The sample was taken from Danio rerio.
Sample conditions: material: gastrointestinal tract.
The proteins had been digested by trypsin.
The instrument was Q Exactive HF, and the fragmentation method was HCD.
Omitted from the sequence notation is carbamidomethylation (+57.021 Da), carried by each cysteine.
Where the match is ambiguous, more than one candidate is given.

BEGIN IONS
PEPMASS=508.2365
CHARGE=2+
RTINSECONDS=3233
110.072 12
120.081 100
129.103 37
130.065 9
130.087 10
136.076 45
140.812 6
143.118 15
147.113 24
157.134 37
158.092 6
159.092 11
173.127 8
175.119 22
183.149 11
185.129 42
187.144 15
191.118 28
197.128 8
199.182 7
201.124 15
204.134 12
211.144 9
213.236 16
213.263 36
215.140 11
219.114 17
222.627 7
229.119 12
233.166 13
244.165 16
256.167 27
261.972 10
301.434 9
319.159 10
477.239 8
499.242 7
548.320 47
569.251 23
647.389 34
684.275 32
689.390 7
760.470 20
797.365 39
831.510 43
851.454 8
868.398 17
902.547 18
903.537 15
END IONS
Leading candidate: FALDSFCR - 99%
Modifications: only the fixed ones
Formula: C45H66N12O13S
Calculated monoisotopic mass: 1014.4593 Da
Mass error: -0.8 ppm
Matched intensity: 29%
Source protein: Unhealthy ribosome biogenesis protein 2 homolog (urb2, B0V0U5)
Taxon: Danio rerio
Precursor neutral mass: 1014.458 Da
Fragment ions: 175.12 (y1); 569.25 (y4); 684.28 (y5); 797.37 (y6); 868.40 (y7); 219.11 (b2); 158.09 (y1-NH3); 191.12 (a2); 120.08 (F immonium)